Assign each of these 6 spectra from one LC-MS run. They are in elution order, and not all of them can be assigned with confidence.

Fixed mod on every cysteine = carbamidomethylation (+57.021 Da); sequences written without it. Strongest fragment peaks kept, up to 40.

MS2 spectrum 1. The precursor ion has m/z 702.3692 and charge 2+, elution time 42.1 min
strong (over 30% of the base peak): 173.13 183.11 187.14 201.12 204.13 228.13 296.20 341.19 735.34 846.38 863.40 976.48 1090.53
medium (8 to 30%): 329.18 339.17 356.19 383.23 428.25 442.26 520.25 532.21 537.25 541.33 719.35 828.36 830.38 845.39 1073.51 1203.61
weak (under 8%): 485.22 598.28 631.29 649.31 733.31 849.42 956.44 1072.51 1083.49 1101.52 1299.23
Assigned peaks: 173.13 [a2] | 183.11 [b2-18] | 201.12 [b2] | 204.13 [y2] | 228.13 [int. LN] | 296.20 [b3-18] | 329.18 [int. TLN] | 356.19 [int. NLQ] | 428.25 [b4] | 442.26 [int. TLNL] | 520.25 [y4] | 532.21 [int. SQYH(ox)] | 537.25 [y9-17^2] | 541.33 [b5] | 631.29 [y5-17] | 735.34 [y6] | 845.39 [y7-18] | 846.38 [y7-17] | 863.40 [y7] | 976.48 [y8] | 1072.51 [y9-18] | 1073.51 [y9-17] | 1090.53 [y9] | 1203.61 [y10]
First choice: VTLNLQSQYH(ox)GK - doubtful, 35%
Observed mass: 1402.724 Da

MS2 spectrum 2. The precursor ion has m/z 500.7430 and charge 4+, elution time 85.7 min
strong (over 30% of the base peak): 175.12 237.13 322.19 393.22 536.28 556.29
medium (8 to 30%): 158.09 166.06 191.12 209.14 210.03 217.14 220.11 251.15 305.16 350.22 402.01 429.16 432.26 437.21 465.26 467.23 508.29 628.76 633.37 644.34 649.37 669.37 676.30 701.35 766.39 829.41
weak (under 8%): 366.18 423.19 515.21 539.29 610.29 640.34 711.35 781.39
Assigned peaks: 158.09 [y1-17] | 175.12 [y1] | 209.14 [a2] | 237.13 [b2] | 251.15 [int. HL] | 305.16 [y2-17] | 322.19 [y2] | 350.22 [b3] | 366.18 [int. HLD] | 393.22 [y3] | 437.21 [int. HLDA] | 508.29 [a5] | 536.28 [b5] | 556.29 [y4] | 649.37 [b6] | 669.37 [y5] | 676.30 [y12^2] | 766.39 [y6-17]
First choice: VHLDAITSDDAGNIYAFR and a sodium ion in place of a proton (+21.982 Da), position not fixed by the fragments - fairly confident, 90%
Observed mass: 1998.943 Da

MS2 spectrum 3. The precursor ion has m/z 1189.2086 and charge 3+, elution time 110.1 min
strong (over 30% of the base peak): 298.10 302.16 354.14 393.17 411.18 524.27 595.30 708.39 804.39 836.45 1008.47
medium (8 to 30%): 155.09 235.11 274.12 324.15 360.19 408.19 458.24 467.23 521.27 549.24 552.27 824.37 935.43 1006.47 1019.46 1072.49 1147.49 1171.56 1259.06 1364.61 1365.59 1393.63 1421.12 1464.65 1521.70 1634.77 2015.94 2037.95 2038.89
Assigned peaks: 235.11 [int. SF] | 274.12 [int. CI] | 298.10 [b2] | 324.15 [int. PPE] | 393.17 [b3-18] | 408.19 [y3] | 411.18 [b3] | 458.24 [b8-18^2] | 521.27 [y4] | 524.27 [b4] | 552.27 [int. PPELD] | 595.30 [b5] | 708.39 [b6] | 804.39 [y7] | 824.37 [b14^2] | 836.45 [b7] | 935.43 [y8] | 1008.47 [y18^2] | 1072.49 [b9] | 1365.59 [y24^2] | 1393.63 [y12] | 1421.12 [y25-17^2] | 1464.65 [y13] | 1521.70 [y27^2] | 1634.77 [y29^2] | 2015.94 [y18]
First choice: HCILAIQPDTEFTPPELDASSFHMGPELCTK + an aluminium ion in place of three protons (+23.958 Da) (site open) - fairly confident, 90%
Observed mass: 3564.604 Da

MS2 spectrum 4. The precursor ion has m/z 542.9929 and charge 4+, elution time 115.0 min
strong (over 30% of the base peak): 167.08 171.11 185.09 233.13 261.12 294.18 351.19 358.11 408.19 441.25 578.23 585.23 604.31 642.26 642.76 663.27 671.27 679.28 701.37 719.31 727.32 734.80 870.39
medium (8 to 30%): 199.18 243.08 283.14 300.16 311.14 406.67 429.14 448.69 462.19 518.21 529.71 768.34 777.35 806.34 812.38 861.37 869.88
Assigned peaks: 171.11 [b2] | 294.18 [y2] | 300.16 [b3] | 351.19 [y5^2] | 408.19 [int. PYF] | 441.25 [y3] | 604.31 [y4] | 642.26 [y10^2] | 642.76 [y10^2 13C] | 701.37 [y5] | 727.32 [y12^2] | 768.34 [y13-17^2] | 812.38 [y14^2] | 861.37 [y15-17^2] | 869.88 [y15^2] | 870.39 [y15^2 13C]
First choice: GLEMDAVAVTEEGQPYFFK and a calcium ion in place of two protons (+37.947 Da), position not fixed by the fragments - fairly confident, 90%
Observed mass: 2167.942 Da

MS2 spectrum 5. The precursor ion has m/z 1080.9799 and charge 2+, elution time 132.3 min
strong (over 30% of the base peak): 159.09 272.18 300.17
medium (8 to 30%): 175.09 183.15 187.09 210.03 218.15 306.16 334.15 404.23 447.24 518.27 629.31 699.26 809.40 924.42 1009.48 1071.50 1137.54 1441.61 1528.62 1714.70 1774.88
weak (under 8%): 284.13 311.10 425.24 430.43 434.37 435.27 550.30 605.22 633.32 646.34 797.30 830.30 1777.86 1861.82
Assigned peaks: 159.09 [imm. W] | 218.15 [y2] | 272.18 [a2] | 300.17 [b2] | 306.16 [int. WF-28] | 334.15 [int. WF] | 404.23 [y3] | 447.24 [b3] | 518.27 [y4] | 629.31 [y5-17] | 633.32 [b4] | 646.34 [y5] | 809.40 [y6] | 924.42 [y7] | 1071.50 [y8] | 1441.61 [y12] | 1528.62 [y13] | 1714.70 [y14] | 1861.82 [y15]
First choice: LWFWSD(-h2o)GSEFDYQNWAK - tentative, 60%; alternatively LWFWSDGSE(-h2o)FDYQNWAK - doubtful, 15%; alternatively LWFWSDGS(-h2o)EFDYQNWAK - doubtful, 10%
Observed mass: 2159.945 Da

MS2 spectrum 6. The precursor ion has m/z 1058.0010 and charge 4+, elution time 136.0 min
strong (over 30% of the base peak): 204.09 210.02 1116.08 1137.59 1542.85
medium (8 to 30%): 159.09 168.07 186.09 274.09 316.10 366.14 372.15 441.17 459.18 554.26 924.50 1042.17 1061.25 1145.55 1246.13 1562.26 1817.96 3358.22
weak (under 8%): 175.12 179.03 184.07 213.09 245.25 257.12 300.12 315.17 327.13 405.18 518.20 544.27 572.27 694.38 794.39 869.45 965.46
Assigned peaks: 159.09 [imm. W] | 175.12 [y1] | 300.12 [int. PDS] | 518.20 [b5] | 694.38 [y13^2] | 924.50 [y8] | 1116.08 [y20^2] | 1137.59 [y11] | 1246.13 [y22^2] | 1562.26 [y28^2] | 1817.96 [y16]
First choice: ASNNMVSGN(deam)DIPDSYGLMEPGMKPFWHLGGVASSFIMLR with an M+2 precursor - tentative, 40%; alternatively ASNNMVSGNDIPDSYGLMEPGMKPFWHLGGVASSFIMLR with an M+3 precursor - doubtful, 10%
Observed mass: 4227.975 Da (M+2 peak)

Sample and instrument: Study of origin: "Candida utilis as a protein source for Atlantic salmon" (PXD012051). The sample material stems from Salmo salar. Peptides were generated by digestion with trypsin. Measured on Q Exactive.